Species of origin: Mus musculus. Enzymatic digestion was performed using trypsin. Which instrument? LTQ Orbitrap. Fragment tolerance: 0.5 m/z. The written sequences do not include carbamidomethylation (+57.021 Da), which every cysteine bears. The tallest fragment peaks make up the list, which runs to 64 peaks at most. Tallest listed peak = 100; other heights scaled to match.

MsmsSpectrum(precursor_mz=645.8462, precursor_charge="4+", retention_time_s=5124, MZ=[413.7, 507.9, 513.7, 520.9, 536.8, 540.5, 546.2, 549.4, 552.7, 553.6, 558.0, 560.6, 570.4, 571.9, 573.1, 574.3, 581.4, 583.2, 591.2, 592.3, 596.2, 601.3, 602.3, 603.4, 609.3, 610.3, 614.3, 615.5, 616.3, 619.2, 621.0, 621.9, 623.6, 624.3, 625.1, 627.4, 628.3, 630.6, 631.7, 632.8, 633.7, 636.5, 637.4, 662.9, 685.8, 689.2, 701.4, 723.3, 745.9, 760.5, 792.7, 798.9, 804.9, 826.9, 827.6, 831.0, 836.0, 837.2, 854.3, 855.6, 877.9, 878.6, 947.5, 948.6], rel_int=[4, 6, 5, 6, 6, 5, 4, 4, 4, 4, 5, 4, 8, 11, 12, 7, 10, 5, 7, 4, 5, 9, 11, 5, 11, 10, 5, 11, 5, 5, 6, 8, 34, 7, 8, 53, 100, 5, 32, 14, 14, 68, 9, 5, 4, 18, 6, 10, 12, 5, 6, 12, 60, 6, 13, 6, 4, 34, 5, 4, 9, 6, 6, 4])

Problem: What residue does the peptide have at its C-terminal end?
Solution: That is lysine (K).

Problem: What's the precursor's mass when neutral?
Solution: From (m/z − 1.00728) × 4 we get 2579.356 Da.

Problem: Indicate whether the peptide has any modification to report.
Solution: The answer is yes: a heavy SILAC label on R15 and a heavy SILAC label on K22.

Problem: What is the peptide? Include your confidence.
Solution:
1) APDELHYTYLDTFGR(+6)PVIVAYK(+6) (0.99)

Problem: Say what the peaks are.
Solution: 581.4 y5-H2O or y10++; 602.3 b10++; 628.3 b16+++; 631.7 y11++; 689.2 y12++; 745.9 y13++; 804.9 y20+++; 827.6 y14++; 837.2 y21+++; 877.9 y15++